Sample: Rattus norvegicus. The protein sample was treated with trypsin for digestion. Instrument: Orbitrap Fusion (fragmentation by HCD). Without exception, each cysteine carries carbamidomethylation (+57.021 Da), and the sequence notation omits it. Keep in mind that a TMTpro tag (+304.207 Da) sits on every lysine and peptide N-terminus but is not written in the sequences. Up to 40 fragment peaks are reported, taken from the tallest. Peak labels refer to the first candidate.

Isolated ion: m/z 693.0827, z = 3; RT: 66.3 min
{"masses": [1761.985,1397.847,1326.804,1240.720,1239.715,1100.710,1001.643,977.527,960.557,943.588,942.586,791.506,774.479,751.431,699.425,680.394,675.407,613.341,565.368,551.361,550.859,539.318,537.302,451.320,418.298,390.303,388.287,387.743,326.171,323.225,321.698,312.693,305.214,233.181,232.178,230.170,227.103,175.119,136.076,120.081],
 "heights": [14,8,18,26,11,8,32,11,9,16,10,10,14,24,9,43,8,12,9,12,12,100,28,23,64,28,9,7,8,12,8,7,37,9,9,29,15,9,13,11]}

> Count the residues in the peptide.
It contains 13 residues.

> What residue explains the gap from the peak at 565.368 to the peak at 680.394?
The distance between the peaks is 115.026, which fits the residue mass of aspartate (D), 115.027.

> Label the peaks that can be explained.
120.081 = immonium F | 227.103 = PE internal | 305.214 = cleaved tag | 326.171 = PEV internal | 387.743 = y4-NH3++ | 390.303 = a1 | 418.298 = b1 | 451.320 = y1 | 550.859 = y7++ | 551.361 = y7++ isotope | 565.368 = b2 | 680.394 = b3 | 699.425 = y10++ | 751.431 = b4 | 774.479 = y4-NH3 | 791.506 = y4 | 977.527 = b6 | 1001.643 = y6 | 1100.710 = y7 | 1326.804 = y9 | 1397.847 = y10

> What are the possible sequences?
LFDAPEVPLPSRK, probability 99%

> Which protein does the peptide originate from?
Serine/threonine-protein kinase mTOR (Mtor, P42346), residues 1121 to 1133.